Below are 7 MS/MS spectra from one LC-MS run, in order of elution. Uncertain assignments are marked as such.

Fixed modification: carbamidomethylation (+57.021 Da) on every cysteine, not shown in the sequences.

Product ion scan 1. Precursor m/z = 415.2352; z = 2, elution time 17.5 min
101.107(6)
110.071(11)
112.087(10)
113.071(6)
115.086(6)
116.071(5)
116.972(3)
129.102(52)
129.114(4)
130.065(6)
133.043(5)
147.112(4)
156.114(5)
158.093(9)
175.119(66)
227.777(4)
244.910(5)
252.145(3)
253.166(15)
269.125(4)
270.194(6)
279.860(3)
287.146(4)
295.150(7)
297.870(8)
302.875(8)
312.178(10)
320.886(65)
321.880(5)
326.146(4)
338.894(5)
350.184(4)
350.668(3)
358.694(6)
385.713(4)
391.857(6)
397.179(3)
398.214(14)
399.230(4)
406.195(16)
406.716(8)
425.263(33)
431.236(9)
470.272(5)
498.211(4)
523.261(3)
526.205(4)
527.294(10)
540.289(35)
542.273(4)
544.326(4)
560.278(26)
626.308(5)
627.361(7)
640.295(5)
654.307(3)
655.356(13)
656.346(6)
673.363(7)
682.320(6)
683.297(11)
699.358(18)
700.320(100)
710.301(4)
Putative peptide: IREAGQR
Probability: 95%
Alternatives: -
Precursor error: -0.9 ppm; Intensity explained: 29%; Bond coverage: 6 of 6; Source protein: Hexokinase-2 (Hk2, O08528); Residues the ladder does not order: none
What each peak is: [(175.12, "y1"), (560.28, "y5"), (699.36, "y6-NH3"), (253.17, "b2-NH3"), (655.36, "b6"), (527.29, "b5"), (112.09, "immonium R-NH3"), (431.24, "y4"), (158.09, "y1-NH3"), (627.36, "a6"), (358.69, "y6 2+"), (270.19, "b2"), (470.27, "b4"), (129.11, "immonium R"), (350.18, "y6-NH3 2+"), (542.27, "y5-H2O")]

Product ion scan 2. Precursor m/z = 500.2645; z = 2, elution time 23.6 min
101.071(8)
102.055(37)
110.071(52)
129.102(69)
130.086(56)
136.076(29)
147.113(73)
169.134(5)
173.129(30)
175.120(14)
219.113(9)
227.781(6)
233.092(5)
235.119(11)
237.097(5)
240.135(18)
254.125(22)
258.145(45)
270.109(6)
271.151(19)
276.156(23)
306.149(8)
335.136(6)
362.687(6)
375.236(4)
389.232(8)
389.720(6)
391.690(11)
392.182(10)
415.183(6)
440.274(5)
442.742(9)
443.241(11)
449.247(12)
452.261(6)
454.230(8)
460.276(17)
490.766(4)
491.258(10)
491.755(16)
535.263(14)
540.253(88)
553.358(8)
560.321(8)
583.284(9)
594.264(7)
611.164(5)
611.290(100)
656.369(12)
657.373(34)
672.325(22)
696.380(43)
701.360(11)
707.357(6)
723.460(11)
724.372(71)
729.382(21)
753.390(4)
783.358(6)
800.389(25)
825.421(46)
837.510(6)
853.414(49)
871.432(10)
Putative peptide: not identified

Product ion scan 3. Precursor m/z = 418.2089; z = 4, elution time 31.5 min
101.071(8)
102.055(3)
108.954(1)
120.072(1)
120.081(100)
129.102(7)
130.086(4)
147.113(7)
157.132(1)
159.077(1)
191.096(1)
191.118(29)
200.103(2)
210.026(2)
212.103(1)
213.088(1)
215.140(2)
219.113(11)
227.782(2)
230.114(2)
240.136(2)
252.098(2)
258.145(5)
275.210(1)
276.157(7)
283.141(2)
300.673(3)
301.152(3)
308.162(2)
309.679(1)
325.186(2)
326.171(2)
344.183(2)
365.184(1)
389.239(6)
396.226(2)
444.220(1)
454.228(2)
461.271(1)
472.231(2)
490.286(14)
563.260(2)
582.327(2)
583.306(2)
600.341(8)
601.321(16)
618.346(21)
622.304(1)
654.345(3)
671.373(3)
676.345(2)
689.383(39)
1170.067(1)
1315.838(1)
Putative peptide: no confident match

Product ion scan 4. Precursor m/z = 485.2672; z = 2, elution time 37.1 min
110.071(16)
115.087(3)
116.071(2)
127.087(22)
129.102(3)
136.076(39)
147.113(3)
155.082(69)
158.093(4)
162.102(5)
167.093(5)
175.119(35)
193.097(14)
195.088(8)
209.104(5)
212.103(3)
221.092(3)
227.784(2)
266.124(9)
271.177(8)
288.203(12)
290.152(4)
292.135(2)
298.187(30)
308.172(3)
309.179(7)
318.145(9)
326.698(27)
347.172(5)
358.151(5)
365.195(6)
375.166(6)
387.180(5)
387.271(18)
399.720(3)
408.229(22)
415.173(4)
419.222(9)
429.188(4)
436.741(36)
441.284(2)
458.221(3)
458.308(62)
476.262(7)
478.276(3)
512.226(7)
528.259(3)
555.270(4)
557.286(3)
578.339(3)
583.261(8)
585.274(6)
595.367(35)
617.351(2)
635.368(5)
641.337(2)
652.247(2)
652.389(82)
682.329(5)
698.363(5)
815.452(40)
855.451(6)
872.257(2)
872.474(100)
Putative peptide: no confident match

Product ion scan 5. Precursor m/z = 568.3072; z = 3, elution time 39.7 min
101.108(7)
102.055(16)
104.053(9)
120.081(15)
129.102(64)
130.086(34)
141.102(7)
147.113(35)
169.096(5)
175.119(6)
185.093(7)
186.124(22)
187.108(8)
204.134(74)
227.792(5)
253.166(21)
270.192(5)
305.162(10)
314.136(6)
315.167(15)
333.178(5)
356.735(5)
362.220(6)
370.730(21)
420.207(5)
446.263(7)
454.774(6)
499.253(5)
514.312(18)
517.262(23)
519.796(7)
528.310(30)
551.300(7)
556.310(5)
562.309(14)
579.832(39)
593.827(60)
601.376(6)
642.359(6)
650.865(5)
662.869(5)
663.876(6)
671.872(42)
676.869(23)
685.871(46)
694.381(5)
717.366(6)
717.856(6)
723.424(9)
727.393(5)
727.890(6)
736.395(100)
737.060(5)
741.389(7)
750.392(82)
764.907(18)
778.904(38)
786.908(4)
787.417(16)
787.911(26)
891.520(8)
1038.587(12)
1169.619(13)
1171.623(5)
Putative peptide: LRISNRPAFMPSEGK
Probability: 99%
Alternatives: -
Precursor error: +0.8 ppm; Intensity explained: 69%; Bond coverage: 9 of 14; Source protein: Alpha-actinin-2 (Actn2, Q9JI91); Residues the ladder does not order: L1-R2, I3-R6, P7-A8
What each peak is: [(750.39, "b13 2+"), (204.13, "y2"), (129.10, "y1-H2O"), (593.83, "b10 2+"), (685.87, "b12 2+"), (778.90, "b14 2+"), (147.11, "y1"), (130.09, "y1-NH3"), (528.31, "b9 2+"), (676.87, "b12-H2O 2+"), (517.26, "y5"), (186.12, "y2-H2O"), (370.73, "b6 2+"), (253.17, "b2-NH3"), (102.06, "immonium E"), (120.08, "immonium F"), (315.17, "y3-H2O"), (562.31, "precursor-H2O 3+"), (1169.62, "b10-NH3"), (1038.59, "b9-NH3"), (104.05, "immonium M"), (723.42, "b6-NH3"), (891.52, "b8-NH3"), (187.11, "y2-NH3"), (185.09, "internal-PS"), (741.39, "b13-H2O 2+"), (519.80, "b9-NH3 2+"), (446.26, "b8-NH3 2+"), (101.11, "immonium K"), (141.10, "internal-PA-CO"), (642.36, "b11 2+"), (454.77, "b8 2+"), (717.37, "y13 2+"), (362.22, "b6-NH3 2+"), (314.14, "internal-PSE"), (333.18, "y3"), (420.21, "y4"), (270.19, "b2"), (499.25, "y5-H2O"), (169.10, "internal-PA"), (786.91, "y14-NH3 2+")]

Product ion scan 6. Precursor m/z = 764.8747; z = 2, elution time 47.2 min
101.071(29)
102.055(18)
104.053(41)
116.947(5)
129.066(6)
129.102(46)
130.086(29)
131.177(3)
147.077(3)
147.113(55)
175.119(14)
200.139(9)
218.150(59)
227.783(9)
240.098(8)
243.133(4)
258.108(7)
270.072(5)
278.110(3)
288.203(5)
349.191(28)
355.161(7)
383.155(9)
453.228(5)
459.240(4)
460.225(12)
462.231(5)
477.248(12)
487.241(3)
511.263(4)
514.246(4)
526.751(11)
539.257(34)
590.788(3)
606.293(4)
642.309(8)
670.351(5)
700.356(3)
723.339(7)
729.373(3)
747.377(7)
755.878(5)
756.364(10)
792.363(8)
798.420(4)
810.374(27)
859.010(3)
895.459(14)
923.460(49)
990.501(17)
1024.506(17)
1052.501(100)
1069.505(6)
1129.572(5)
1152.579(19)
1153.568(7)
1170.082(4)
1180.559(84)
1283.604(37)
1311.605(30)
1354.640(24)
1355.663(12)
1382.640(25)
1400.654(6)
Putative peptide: not identified

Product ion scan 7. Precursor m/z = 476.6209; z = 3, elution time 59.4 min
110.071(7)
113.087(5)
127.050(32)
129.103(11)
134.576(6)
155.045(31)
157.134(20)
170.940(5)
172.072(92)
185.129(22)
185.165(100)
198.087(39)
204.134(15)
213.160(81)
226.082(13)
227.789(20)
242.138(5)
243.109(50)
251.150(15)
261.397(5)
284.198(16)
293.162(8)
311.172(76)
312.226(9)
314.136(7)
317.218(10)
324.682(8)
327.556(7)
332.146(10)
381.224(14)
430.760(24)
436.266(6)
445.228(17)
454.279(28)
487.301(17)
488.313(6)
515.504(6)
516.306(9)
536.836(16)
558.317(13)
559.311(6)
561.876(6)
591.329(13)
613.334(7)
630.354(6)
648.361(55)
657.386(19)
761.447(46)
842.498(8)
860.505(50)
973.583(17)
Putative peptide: no confident match

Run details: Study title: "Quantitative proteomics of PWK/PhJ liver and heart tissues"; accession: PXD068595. This one is from Mus musculus. Study of the PWK/PhJ mouse as a model of diet-induced steatohepatitis with cardiac dysfunction. Male and female mice housed at thermoneutral or room temperature were fed chow or Western diet, and liver and heart tissues were profiled by label-free proteomics. Conditions of this sample: strain: PWK/PhJ; material: heart. The proteins underwent trypsin digestion. Instrument and fragmentation method: Orbitrap Exploris 480, HCD.